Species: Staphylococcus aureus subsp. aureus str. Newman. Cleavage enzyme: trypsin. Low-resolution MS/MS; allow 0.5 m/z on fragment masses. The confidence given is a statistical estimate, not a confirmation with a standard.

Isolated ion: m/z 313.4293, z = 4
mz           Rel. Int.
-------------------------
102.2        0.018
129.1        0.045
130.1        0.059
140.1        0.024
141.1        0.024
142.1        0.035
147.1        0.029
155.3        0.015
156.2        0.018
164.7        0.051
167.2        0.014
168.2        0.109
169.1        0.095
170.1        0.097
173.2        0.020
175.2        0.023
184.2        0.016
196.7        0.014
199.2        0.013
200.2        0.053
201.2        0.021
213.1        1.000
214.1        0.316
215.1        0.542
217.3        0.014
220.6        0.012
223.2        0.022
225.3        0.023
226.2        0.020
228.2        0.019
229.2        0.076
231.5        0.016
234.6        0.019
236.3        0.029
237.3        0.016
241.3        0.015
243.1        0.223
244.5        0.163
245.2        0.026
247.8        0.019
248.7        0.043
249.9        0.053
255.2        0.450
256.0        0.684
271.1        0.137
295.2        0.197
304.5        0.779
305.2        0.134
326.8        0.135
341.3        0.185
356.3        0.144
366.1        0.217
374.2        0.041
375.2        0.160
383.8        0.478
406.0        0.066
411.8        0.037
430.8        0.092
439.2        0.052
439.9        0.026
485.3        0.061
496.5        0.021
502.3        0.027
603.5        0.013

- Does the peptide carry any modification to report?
  No modification to report.

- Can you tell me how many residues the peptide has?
  11 residues long.

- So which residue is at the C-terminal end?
  Arginine (R).

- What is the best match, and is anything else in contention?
  KNIENGVAHIR
Posterior probability: 0.99

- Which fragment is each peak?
  y1 (175.2), a2 (215.1), b2-H2O (225.3), b2 or b4^2 (243.1), y2-NH3 (271.1), y6^2 (326.8), b3 (356.3), y7^2 (383.8), b4 (485.3)

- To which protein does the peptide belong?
  Small ribosomal subunit protein uS11 (rpsK, A6QJ67), residues 14 to 24.